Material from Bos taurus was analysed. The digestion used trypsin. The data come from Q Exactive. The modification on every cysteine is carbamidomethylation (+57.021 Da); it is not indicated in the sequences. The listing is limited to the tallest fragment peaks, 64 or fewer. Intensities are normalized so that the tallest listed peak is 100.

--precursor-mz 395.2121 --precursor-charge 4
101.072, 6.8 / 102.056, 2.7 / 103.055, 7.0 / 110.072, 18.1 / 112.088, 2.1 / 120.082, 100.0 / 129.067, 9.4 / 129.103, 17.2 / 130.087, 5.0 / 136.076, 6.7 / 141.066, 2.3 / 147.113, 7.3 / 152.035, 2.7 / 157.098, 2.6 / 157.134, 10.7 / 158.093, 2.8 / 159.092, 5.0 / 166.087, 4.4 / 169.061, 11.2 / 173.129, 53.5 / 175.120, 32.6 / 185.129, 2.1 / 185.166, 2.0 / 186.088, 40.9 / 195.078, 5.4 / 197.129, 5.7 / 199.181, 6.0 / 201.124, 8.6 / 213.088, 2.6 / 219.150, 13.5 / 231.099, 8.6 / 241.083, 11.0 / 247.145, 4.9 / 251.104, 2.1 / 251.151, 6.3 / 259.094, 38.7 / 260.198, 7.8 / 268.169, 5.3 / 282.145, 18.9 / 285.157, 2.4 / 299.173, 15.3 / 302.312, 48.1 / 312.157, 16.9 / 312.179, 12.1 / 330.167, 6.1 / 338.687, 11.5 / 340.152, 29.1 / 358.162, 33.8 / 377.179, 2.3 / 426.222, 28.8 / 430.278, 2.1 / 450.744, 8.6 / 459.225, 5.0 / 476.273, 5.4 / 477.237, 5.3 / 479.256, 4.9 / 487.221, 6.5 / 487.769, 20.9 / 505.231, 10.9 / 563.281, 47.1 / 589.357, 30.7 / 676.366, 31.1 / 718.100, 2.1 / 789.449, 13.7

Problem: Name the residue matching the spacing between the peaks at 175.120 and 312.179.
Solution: Here the gap is 137.059, a match for histidine (H) with its residue mass of 137.059.

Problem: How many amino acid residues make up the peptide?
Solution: Residues: 13.

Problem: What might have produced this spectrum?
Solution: EEVFVGQILHNHR (almost certain)

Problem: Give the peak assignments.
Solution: imm F = 120.082, y4 = 563.281, int. GQ = 186.088, b2 = 259.094, b3 = 358.162, y1 = 175.120, y5 = 676.366, b3-H2O = 340.152, y3 = 426.222, y8^2 = 487.769, y4^2 = 282.145, imm H = 110.072, int. VG-CO = 129.103, int. GQI = 299.173, y6 = 789.449, int. VF-CO = 219.150, y2 = 312.179, y5^2 = 338.687, b2-H2O = 241.083, b4 = 505.231, a2 = 231.099, y7-NH3^2 = 450.744, imm Q = 101.072, b4-H2O = 487.221, int. LH = 251.151, a3 = 330.167, a4 = 477.237, y8-NH3^2 = 479.256, int. VF = 247.145, y1-NH3 = 158.093, a1 = 102.056, int. VG = 157.098, int. VGQ = 285.157, imm R-NH3 = 112.088

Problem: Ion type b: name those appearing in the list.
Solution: b2, b3 and b4.

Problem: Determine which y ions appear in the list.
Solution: y1, y2, y3, y4, y5, y6 and y8.